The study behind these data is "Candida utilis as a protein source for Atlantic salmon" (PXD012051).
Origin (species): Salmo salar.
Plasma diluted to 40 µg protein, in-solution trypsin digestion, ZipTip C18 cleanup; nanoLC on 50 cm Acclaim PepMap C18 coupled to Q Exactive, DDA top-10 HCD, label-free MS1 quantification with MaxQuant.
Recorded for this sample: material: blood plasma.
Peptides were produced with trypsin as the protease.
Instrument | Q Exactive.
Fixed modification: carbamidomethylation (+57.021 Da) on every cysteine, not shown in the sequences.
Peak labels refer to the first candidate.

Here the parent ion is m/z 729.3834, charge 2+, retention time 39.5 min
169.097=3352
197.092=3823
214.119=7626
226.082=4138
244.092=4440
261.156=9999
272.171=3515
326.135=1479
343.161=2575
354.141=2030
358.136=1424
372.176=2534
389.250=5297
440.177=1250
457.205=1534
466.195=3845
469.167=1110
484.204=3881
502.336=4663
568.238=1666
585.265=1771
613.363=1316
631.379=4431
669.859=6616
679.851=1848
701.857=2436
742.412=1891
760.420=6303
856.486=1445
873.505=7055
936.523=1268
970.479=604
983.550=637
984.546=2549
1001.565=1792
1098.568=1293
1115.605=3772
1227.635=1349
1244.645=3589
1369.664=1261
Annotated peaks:
197.092: b2-NH3
214.119: b2
226.082: int. NE-H2O
244.092: int. NE
261.156: y2
326.135: b3-NH3
343.161: b3
358.136: int. NEN
372.176: int. LEE
389.250: y3
440.177: b4-NH3
457.205: b4
502.336: y4
568.238: b5-NH3
585.265: b5
613.363: y5-H2O
631.379: y5
679.851: y11++
742.412: y6-H2O
760.420: y6
856.486: y7-NH3
873.505: y7
983.550: y8-H2O
984.546: y8-NH3
1001.565: y8
1115.605: y9
1244.645: y10
Candidates, best first:
1. VNENQLEELKNK, 99%
Mods: none | Error: +0.1 ppm | Explained intensity: 74% | Source protein: Complement C1q-like protein 4 (C1QL4, B9EPU5) | Measured neutral mass: 1456.752 Da